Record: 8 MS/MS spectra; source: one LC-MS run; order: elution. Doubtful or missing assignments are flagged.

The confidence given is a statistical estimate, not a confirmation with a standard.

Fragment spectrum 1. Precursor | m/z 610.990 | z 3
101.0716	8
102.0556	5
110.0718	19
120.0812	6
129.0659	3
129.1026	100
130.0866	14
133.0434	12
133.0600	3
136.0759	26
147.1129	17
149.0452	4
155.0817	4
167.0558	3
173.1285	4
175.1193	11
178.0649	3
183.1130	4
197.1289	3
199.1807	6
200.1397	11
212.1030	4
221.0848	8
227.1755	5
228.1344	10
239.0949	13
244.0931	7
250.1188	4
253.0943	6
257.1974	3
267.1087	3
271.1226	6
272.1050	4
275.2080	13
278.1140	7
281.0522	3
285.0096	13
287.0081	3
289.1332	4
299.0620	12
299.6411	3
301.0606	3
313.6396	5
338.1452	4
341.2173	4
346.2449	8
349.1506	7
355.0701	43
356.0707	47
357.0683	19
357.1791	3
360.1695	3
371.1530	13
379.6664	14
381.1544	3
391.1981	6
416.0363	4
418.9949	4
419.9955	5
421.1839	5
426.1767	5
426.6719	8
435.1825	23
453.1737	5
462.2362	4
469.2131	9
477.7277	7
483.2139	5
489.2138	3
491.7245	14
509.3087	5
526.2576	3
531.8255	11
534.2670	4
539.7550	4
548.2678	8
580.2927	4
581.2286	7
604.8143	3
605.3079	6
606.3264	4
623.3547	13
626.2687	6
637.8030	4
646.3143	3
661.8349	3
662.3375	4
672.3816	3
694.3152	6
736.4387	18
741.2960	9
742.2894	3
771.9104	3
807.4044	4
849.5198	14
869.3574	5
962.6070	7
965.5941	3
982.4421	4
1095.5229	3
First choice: C(cam)KAEHDQLLLNYAKK
Assignment confidence: almost certain
Alternative assignments: none
PTMs: carbamidomethylation on C1
Assignments: 101.07 -> Q immonium, 102.06 -> E immonium, 110.07 -> H immonium, 129.10 -> y1-H2O, 130.09 -> y1-NH3, 133.04 -> a1, 136.08 -> Y immonium, 147.11 -> y1, 257.20 -> y2-H2O, 271.12 -> b2-H2O, 272.11 -> b2-NH3, 275.21 -> y2, 289.13 -> b2, 313.64 -> b5^2+, 338.15 -> int AEH, 341.22 -> int LLN, 346.24 -> y3, 349.15 -> int NYA, 357.18 -> int DQL, 360.17 -> b3, 371.15 -> b6^2+, 381.15 -> int HDQ, 391.20 -> int LNY, 426.18 -> b7-H2O^2+, 426.67 -> b7-NH3^2+, 435.18 -> b7^2+, 453.17 -> int AEHD, 462.24 -> int LNYA, 483.21 -> b8-NH3^2+, 489.21 -> b4, 491.72 -> b8^2+, 509.31 -> y4, 539.76 -> b9-NH3^2+, 548.27 -> b9^2+, 604.81 -> b10^2+, 606.33 -> y5-NH3, 623.35 -> y5, 626.27 -> b5, 661.83 -> b11^2+, 662.34 -> b11^2+ M+1, 736.44 -> y6, 741.30 -> b6, 771.91 -> y13^2+, 849.52 -> y7, 869.36 -> b7, 962.61 -> y8, 982.44 -> b8, 1095.52 -> b9

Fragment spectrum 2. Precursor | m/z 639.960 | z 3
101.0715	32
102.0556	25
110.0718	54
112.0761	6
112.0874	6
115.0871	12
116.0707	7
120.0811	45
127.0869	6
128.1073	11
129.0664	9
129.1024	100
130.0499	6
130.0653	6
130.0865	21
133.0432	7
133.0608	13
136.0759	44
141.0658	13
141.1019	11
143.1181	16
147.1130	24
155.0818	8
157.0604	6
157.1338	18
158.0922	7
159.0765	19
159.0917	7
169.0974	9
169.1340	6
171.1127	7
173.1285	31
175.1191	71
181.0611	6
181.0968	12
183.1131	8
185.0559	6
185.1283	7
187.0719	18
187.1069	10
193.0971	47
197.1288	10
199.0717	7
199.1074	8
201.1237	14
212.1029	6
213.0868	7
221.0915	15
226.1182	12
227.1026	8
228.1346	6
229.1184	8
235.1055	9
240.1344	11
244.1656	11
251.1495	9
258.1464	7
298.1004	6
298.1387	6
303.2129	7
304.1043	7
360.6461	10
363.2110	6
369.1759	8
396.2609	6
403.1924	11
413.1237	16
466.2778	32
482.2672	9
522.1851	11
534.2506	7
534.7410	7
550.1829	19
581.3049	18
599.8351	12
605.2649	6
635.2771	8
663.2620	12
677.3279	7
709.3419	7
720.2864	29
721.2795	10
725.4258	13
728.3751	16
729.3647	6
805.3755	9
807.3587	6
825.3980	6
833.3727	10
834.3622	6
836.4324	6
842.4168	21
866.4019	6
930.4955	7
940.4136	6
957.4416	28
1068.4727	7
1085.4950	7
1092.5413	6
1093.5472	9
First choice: DC(cam)HHLGIQN(deam)NFDYKR
Assignment confidence: highly likely
Alternative assignments: none
PTMs: carbamidomethylation on C2 and deamidation on N9
Assignments: 101.07 -> Q immonium, 110.07 -> H immonium, 112.09 -> R-NH3 immonium, 120.08 -> F immonium, 133.04 -> C(cam) immonium, 136.08 -> Y immonium, 158.09 -> y1-NH3, 175.12 -> y1, 303.21 -> y2, 360.65 -> b6^2+, 413.12 -> b3, 466.28 -> y3, 522.19 -> a4, 534.25 -> y8-H2O^2+, 534.74 -> y8-NH3^2+, 550.18 -> b4, 581.30 -> y4, 663.26 -> b5, 720.29 -> b6, 728.38 -> y5, 805.38 -> a7, 833.37 -> b7, 842.42 -> y6, 940.41 -> y7-NH3, 957.44 -> y7, 1068.47 -> y8-NH3, 1085.50 -> y8

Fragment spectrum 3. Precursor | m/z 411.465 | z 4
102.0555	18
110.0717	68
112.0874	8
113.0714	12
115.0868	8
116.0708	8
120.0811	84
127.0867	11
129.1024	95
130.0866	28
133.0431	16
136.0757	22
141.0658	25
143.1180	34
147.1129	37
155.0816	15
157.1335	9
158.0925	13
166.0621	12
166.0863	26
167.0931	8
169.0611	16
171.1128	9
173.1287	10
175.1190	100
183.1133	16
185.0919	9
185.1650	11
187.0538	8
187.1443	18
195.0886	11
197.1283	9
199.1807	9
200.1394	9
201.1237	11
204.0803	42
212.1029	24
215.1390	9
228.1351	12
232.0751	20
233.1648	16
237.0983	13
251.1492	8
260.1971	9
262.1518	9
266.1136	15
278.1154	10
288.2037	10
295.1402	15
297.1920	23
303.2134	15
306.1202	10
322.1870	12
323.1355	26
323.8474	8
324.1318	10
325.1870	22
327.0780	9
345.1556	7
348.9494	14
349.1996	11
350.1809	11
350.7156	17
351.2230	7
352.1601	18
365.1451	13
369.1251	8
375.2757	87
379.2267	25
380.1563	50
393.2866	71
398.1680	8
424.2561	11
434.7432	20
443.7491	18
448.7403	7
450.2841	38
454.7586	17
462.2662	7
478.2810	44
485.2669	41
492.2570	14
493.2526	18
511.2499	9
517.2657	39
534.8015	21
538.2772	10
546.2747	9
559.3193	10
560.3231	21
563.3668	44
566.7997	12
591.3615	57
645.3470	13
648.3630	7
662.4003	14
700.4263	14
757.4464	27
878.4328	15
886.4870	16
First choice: EGPGGLVM(ox)EGHLFKR
Assignment confidence: almost certain
Alternative assignments: none
PTMs: oxidation on M8
Assignments: 102.06 -> a1, 110.07 -> H immonium, 112.09 -> R-NH3 immonium, 120.08 -> F immonium, 158.09 -> y1-NH3, 169.06 -> b2-H2O, 175.12 -> y1, 212.10 -> int GPG, 228.14 -> int GGL, 266.11 -> b3-H2O, 303.21 -> y2, 306.12 -> int EGH-H2O, 323.14 -> b4-H2O, 324.13 -> int EGH, 325.19 -> int PGGL, 350.72 -> y5^2+, 379.23 -> y6^2+, 380.16 -> b5-H2O, 398.17 -> b5, 424.26 -> int PGGLV, 434.74 -> y7-H2O^2+, 443.75 -> y7^2+, 450.28 -> y3, 485.27 -> y8-CH4SO^2+, 511.25 -> b6, 517.27 -> y8^2+, 534.80 -> y9-CH4SO^2+, 563.37 -> y4, 566.80 -> y9^2+, 700.43 -> y5, 757.45 -> y6, 886.49 -> y7

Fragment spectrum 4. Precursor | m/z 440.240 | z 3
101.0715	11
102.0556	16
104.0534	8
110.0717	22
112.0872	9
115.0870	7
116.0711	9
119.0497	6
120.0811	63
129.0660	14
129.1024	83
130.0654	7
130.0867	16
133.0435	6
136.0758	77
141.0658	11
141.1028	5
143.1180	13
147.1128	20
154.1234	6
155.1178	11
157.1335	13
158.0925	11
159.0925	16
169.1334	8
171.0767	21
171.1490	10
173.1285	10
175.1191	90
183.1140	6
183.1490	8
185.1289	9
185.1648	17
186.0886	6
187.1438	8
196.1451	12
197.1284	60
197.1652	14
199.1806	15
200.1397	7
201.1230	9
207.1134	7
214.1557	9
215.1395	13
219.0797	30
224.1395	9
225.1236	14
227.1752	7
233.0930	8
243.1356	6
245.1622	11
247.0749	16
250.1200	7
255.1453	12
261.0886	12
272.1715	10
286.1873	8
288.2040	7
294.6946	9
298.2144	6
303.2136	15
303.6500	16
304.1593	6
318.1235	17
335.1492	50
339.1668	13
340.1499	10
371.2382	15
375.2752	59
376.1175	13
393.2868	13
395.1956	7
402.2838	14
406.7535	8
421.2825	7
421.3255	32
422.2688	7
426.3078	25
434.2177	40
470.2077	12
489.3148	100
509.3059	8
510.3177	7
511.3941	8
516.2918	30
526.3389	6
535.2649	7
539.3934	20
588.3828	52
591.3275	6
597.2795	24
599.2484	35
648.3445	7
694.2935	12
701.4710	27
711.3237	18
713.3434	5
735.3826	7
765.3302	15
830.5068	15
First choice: QLDMELVSVKR with an M+1 precursor
Assignment confidence: more likely than not
Alternative assignments: Q(deam)LDMELVSVKR (less likely)
The extra dalton could be deamidation or an isotope peak.
Assignments for the leading candidate: 101.07 -> a1, 102.06 -> E immonium, 104.05 -> M immonium, 112.09 -> R-NH3 immonium, 158.09 -> y1-NH3, 175.12 -> y1, 214.16 -> a2, 224.14 -> b2-H2O, 225.12 -> b2-NH3, 245.16 -> y4^2+, 286.19 -> y2-NH3, 294.69 -> y5^2+, 303.21 -> y2, 339.17 -> b3-H2O, 340.15 -> b3-NH3, 376.12 -> int DME, 402.28 -> y3, 406.75 -> y7-H2O^2+, 470.21 -> b4-H2O, 489.31 -> y4, 588.38 -> y5, 599.25 -> b5-H2O, 701.47 -> y6, 830.51 -> y7

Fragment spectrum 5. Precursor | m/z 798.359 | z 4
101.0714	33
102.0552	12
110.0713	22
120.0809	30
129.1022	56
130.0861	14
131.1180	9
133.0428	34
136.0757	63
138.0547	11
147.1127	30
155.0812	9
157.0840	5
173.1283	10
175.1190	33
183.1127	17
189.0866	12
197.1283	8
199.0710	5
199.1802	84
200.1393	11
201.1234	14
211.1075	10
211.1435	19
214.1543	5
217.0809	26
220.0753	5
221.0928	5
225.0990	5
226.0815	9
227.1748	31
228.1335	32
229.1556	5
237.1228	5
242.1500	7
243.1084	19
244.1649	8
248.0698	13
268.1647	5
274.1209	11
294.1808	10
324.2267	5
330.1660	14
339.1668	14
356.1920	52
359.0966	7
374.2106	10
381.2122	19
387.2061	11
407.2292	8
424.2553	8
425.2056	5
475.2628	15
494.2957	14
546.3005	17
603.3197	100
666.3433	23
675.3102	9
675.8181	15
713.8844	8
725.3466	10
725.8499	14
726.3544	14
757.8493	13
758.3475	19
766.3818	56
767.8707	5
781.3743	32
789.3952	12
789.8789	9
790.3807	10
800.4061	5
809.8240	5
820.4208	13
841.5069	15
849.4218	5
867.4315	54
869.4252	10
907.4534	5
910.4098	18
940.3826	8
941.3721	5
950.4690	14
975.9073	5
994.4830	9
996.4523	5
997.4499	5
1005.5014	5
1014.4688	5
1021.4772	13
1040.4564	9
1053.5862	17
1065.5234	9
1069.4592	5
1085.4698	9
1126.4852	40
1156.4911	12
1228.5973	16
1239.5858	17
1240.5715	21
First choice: ILC(cam)SESASTFHSHC(cam)LNFNAM(ox)TYGATQAR
Assignment confidence: highly likely
Alternative assignments: none
PTMs: carbamidomethylation on C3, carbamidomethylation on C14 and oxidation on M20
Assignments: 101.07 -> Q immonium, 102.06 -> E immonium, 110.07 -> H immonium, 120.08 -> F immonium, 133.04 -> C(cam) immonium, 136.08 -> Y immonium, 175.12 -> y1, 199.18 -> a2, 227.17 -> b2, 374.21 -> y3, 387.21 -> b3, 475.26 -> y4, 546.30 -> y5, 603.32 -> y6, 766.38 -> y7, 849.42 -> y8-H2O, 867.43 -> y8, 950.47 -> y9-CH4SO, 996.45 -> b17^2+, 997.45 -> y9-NH3, 1014.47 -> y9

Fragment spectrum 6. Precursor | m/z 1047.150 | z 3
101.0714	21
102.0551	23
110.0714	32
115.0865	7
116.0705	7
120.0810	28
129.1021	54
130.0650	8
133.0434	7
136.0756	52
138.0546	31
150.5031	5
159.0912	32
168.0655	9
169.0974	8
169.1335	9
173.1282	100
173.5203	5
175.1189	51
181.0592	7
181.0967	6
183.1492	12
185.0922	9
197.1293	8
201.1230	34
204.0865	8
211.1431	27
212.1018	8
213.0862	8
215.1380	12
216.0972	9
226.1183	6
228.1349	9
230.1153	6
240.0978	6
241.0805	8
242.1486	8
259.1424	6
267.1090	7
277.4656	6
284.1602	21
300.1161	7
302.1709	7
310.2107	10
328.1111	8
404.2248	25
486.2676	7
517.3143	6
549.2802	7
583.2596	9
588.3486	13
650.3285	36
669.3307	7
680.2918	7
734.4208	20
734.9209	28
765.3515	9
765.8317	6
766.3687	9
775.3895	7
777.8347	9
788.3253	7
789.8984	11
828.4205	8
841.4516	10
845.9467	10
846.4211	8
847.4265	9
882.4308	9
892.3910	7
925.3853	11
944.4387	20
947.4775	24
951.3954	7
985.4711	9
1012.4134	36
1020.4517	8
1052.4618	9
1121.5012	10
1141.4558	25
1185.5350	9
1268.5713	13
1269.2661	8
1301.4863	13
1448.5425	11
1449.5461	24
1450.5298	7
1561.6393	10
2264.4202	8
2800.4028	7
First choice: TVYC(cam)NVHKHEPLVLFC(cam)ESC(cam)DTLTC(cam)R with an M+1 precursor
Assignment confidence: highly likely
Alternative assignments: none
PTMs: carbamidomethylation on C4, carbamidomethylation on C16, carbamidomethylation on C19 and carbamidomethylation on C24
Assignments: 102.06 -> E immonium, 110.07 -> H immonium, 120.08 -> F immonium, 133.04 -> C(cam) immonium, 136.08 -> Y immonium, 173.13 -> a2, 175.12 -> y1, 201.12 -> b2, 310.21 -> int PLV, 549.28 -> y4, 650.33 -> y5, 765.35 -> y6, 845.95 -> b14^2+, 925.39 -> y7, 1012.41 -> y8, 1141.46 -> y9, 1268.57 -> b10, 1301.49 -> y10, 1448.54 -> y11, 1449.55 -> y11 M+1, 1561.64 -> y12

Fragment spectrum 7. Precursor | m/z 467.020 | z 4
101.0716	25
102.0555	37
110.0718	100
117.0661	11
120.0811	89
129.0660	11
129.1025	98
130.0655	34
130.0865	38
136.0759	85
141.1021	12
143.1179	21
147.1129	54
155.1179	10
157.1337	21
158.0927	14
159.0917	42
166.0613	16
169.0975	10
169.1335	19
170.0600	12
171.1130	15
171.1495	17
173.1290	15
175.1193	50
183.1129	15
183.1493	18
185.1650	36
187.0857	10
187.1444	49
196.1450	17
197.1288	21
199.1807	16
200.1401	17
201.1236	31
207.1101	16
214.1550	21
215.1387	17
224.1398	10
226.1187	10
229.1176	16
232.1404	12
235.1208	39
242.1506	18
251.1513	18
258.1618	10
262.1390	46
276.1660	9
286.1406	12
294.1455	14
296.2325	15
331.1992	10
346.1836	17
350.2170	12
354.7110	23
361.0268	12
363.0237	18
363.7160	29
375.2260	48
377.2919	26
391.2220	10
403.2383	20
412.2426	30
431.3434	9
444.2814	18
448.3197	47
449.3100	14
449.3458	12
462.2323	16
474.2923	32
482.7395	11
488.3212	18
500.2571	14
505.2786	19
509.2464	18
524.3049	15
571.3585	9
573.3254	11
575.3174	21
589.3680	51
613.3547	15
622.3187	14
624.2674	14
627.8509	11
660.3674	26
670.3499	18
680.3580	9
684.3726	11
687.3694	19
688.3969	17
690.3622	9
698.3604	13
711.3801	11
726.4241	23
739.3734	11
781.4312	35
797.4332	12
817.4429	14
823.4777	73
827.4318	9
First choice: KTTIENIQLPHTLLSR with an M+1 precursor
Assignment confidence: about even
Alternative assignments: KTTIENIQ(deam)LPHTLLSR (about even)
Assignments for the leading candidate: 101.07 -> Q immonium, 102.06 -> E immonium, 110.07 -> H immonium, 158.09 -> y1-NH3, 175.12 -> y1, 331.20 -> b3, 354.71 -> y6-H2O^2+, 363.72 -> y6^2+, 403.24 -> y7-H2O^2+, 412.24 -> y7^2+, 444.28 -> b4, 488.32 -> y4, 524.30 -> y9-NH3^2+, 571.36 -> y5-H2O, 573.33 -> b5, 589.37 -> y5, 670.35 -> b6-NH3, 680.36 -> b12-NH3^2+, 687.37 -> b6, 726.42 -> y6, 823.48 -> y7

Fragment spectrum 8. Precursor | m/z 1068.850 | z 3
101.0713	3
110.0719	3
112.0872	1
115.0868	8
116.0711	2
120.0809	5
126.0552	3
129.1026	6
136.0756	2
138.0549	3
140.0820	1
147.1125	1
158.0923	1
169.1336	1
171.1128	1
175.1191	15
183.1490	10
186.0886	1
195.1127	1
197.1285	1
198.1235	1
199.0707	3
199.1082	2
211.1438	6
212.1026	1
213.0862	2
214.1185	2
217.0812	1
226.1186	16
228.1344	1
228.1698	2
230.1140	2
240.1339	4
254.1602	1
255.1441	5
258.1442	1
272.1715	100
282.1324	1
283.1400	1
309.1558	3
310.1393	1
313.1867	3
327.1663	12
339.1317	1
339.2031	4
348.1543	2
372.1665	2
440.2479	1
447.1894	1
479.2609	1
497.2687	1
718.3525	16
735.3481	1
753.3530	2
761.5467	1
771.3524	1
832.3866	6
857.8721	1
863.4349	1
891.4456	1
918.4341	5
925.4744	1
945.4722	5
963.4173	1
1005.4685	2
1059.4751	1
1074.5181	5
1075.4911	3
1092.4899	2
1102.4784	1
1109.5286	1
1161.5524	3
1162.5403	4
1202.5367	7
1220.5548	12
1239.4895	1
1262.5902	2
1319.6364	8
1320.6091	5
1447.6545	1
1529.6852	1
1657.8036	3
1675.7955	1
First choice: GSLSTTSHFSSQPQTPIQGTSELNPFSDPR with an M+1 precursor
Assignment confidence: highly likely
Alternative assignments: none
PTMs: none
Assignments: 101.07 -> Q immonium, 110.07 -> H immonium, 112.09 -> R-NH3 immonium, 120.08 -> F immonium, 158.09 -> y1-NH3, 171.11 -> int TP-CO, 175.12 -> y1, 183.15 -> int PI-CO, 186.09 -> int QG, 198.12 -> int QP-CO, 199.07 -> int SE-H2O, 199.11 -> int TP, 211.14 -> int PI, 212.10 -> int NP, 213.09 -> int DP, 217.08 -> int SE, 226.12 -> int QP, 228.13 -> int LN, 230.11 -> int QT, 240.13 -> b3-H2O, 254.16 -> y2-H2O, 255.14 -> y2-NH3, 258.14 -> b3, 272.17 -> y2, 327.17 -> b4-H2O, 339.20 -> int PIQ, 372.17 -> int SHF, 440.25 -> int QTPI, 447.19 -> int PFSD, 497.27 -> int PIQGT, 718.35 -> y6, 753.35 -> b8-H2O, 771.35 -> b8, 832.39 -> y7, 918.43 -> b9, 945.47 -> y8, 1005.47 -> b10, 1074.52 -> y9, 1092.49 -> b11, 1161.55 -> y10, 1202.54 -> b12-H2O, 1220.55 -> b12, 1262.59 -> y11, 1319.64 -> y12, 1320.61 -> y24-NH3^2+, 1447.65 -> y13, 1529.69 -> b15-NH3, 1657.80 -> y15

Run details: Derived from Homo sapiens. Sample conditions: material: peripheral blood mononuclear cells; treatment: inflammatory stimulation plus dexamethasone; extract: nuclear proteins; method: Q Exactive LC-MS/MS. The digestion used trypsin. Fragmentation mode: HCD.